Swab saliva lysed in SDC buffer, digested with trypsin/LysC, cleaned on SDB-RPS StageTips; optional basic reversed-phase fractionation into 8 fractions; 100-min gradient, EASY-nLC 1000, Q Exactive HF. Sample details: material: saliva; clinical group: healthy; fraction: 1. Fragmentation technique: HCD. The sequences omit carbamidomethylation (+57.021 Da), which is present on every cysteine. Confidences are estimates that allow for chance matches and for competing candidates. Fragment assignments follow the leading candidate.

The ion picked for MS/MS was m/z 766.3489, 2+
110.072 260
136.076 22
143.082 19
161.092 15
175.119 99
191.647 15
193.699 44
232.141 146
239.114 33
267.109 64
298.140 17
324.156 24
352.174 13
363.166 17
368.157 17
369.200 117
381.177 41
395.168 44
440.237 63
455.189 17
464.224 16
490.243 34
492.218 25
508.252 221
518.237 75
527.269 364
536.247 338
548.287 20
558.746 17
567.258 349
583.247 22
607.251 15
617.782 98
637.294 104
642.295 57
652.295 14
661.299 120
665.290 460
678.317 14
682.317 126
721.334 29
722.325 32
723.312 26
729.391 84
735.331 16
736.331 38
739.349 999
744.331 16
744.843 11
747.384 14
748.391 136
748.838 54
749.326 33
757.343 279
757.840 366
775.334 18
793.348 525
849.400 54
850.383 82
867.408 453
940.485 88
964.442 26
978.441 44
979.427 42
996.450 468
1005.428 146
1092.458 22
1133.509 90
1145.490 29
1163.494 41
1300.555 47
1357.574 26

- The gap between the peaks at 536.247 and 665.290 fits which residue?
  The two peaks differ by 129.043; this matches glutamate (E), residue mass 129.043.

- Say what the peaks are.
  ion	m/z
y1 +R	175.119
y2 +G	232.141
y3 +H	369.200
y4 +A	440.237
y5 +S	527.269
y6 +D	642.295
y7 +P	739.349
y8 +Q	867.408
y9 +E	996.450
y10 +H	1133.509
y10 2+	567.258
y11 2+ +T	617.782
y12 2+ +S	661.299
b3 +[Gln->pyro-Glu]-QVS	298.140
b5 +TH	536.247
b6 +E	665.290
b7 +Q	793.348
b9 +PD	1005.428
b10 +S	1092.458
b11 +A	1163.494
b12 +H	1300.555
b13 +G	1357.574
y3-NH3	352.174
y7-H2O	721.334
y7-NH3	722.325
y8-H2O	849.400
y8-NH3	850.383
y9-H2O	978.441
y9-NH3	979.427
y10-NH3 2+	558.746
y12-H2O 2+	652.295
b4-H2O	381.177
b5-H2O	518.237
b7-H2O	775.334
b11-H2O	1145.490
a5	508.252
a6	637.294
p-H2O 2+	757.343
p-NH3 2+	757.840
int(TH)	239.114
int(HE)	267.109
int(THE)	368.157
int(HEQ)	395.168
int(STHE)	455.189
int(HEQP)	492.218
immonium H	110.072

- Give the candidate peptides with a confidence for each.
  [Gln->pyro-Glu]-QVSTHEQPDSAHGR 99%